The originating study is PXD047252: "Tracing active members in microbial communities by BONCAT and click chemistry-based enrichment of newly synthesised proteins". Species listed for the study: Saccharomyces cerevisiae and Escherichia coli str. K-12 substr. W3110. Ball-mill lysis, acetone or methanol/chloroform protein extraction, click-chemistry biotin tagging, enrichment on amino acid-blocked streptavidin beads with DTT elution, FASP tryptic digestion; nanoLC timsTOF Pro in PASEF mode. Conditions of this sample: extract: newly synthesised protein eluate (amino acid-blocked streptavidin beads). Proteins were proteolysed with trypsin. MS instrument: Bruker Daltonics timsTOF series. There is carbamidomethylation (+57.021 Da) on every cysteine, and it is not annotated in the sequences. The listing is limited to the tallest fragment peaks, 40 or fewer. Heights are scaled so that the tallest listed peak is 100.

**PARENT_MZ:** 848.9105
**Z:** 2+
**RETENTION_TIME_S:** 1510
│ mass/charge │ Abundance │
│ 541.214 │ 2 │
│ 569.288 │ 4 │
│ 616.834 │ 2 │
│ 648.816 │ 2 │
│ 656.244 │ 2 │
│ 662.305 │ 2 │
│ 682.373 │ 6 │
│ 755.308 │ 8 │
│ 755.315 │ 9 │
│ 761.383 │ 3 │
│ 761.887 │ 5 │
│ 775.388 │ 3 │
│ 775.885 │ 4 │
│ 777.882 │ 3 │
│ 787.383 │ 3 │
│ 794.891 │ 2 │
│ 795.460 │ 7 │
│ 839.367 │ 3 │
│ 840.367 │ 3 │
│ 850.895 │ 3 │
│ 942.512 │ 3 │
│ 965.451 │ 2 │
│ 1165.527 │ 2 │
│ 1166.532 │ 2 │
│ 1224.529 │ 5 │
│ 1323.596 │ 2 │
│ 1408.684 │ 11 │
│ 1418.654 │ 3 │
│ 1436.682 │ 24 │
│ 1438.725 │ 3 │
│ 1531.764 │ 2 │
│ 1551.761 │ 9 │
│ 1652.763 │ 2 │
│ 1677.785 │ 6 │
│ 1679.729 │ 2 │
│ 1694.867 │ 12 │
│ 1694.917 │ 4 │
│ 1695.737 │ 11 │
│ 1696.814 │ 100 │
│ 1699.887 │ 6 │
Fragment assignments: y8 (942.512), b5 (541.214), b6 +D (656.244), b7 +V (755.315), b11 (1224.529), b12 +V (1323.596), b12++ (662.305), b13 +I (1436.682), b14++ +I (775.388), b14-H2O (1531.764), a13 (1408.684), p (1696.814), internal PKEDV (569.288), internal PKEDVI (682.373), b14++ M+1 (775.885)
Possible sequences:
1. SGMHQDVPKEDVIIE	near certain, 99%
Monoisotopic mass: 1695.8138 Da
Protein's organism: Escherichia coli
Neutral mass: 1695.806 Da